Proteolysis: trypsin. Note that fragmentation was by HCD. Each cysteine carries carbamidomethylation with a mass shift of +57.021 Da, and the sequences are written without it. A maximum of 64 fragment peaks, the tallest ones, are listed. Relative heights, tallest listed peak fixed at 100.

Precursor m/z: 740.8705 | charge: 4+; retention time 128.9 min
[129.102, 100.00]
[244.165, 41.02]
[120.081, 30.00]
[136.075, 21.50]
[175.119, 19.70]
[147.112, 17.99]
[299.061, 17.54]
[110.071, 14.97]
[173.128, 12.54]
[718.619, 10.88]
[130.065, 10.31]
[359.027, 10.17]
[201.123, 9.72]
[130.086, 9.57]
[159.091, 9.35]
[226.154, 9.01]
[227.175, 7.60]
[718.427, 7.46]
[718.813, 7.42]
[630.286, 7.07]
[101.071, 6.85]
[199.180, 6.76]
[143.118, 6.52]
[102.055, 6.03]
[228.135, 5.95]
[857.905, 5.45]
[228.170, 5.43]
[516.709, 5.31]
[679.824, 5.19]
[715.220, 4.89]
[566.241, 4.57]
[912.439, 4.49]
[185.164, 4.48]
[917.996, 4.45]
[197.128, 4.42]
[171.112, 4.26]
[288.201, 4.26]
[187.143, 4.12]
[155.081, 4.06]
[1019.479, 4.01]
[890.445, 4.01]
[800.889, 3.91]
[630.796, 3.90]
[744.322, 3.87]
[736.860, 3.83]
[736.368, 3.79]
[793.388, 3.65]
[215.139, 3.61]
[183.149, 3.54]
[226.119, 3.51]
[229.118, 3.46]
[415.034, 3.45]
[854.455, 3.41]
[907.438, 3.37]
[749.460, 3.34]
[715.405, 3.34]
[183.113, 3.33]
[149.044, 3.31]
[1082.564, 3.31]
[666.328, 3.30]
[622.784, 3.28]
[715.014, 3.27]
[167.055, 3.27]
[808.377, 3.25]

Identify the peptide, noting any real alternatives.
#1 VKAFDRHCNMVLENVKEMWTEVPK - secure, 99%

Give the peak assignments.
129.10 (y1-H2O), 244.17 (y2), 120.08 (F immonium), 147.11 (y1), 110.07 (H immonium), 130.09 (y1-NH3), 159.09 (W immonium), 226.15 (y2-H2O), 630.29 (b10^2+), 102.06 (E immonium), 857.91 (b14^2+), 228.17 (b2), 679.82 (b11^2+), 1019.48 (y8), 890.45 (y7), 800.89 (b13^2+), 736.86 (y12-NH3^2+), 736.37 (b12^2+), 793.39 (y13-NH3^2+), 854.46 (b7), 907.44 (b15^2+)

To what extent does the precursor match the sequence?
m/z calculated: 740.8699. Resulting error: +0.7 ppm.

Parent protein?
Small nuclear ribonucleoprotein Sm D2 (SNRPD2, P62316), residues 56 to 79.

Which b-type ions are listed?
b2, b7, b10, b11, b12, b13, b14 and b15.

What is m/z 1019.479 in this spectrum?
m/z 1019.479 corresponds to y8, i.e. the last 8 residues (EMWTEVPK), charge 1+.